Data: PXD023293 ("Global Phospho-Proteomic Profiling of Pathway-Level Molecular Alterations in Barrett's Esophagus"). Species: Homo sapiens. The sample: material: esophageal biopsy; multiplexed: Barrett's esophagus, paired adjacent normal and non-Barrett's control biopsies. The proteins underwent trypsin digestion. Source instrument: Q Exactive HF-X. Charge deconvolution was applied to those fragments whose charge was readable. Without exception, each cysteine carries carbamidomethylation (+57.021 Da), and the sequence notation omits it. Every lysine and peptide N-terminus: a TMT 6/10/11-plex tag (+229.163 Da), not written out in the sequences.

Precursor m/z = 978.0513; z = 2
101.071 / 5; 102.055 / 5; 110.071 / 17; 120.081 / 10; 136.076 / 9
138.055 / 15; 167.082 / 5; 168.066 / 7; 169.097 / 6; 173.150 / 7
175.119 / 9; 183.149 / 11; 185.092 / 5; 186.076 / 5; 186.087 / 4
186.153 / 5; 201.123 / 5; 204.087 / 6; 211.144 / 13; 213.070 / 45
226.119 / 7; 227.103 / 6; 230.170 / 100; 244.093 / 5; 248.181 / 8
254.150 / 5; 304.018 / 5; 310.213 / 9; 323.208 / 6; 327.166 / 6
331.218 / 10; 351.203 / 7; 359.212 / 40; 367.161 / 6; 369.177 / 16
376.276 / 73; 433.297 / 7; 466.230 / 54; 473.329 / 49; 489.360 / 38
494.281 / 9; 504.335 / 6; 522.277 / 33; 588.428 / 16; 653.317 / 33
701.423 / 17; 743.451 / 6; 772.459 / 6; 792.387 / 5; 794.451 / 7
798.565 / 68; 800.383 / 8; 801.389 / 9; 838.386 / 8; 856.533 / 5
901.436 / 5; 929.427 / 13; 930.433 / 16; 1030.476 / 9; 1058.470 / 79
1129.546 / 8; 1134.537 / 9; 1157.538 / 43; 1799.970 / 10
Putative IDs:
- EYMFEEVPIVIK (confidence 0.99)
Calculated mass: 1954.0891 Da
Explained intensity: 60%
Backbone bonds with an ion: 10 of 11
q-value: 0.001
Species: Homo sapiens
Measured neutral mass: 1954.088 Da
Termini: one end was not made by the enzyme
Residues whose order the peaks leave open: P8-I9
Fragment annotation:
230.170: intact tag
1058.470: b6
376.276: y1
798.565: y5
1157.538: b7
359.212: b1
489.360: y2
653.317: b3
522.277: b2
588.428: y3
211.144: int PI
929.427: b5
183.149: int PI-CO
331.218: a1
120.081: Imm-F
494.281: a2
1030.476: a6
136.076: Imm-Y
310.213: int VPI
800.383: b4
1129.546: a7
901.436: a5
102.055: Imm-E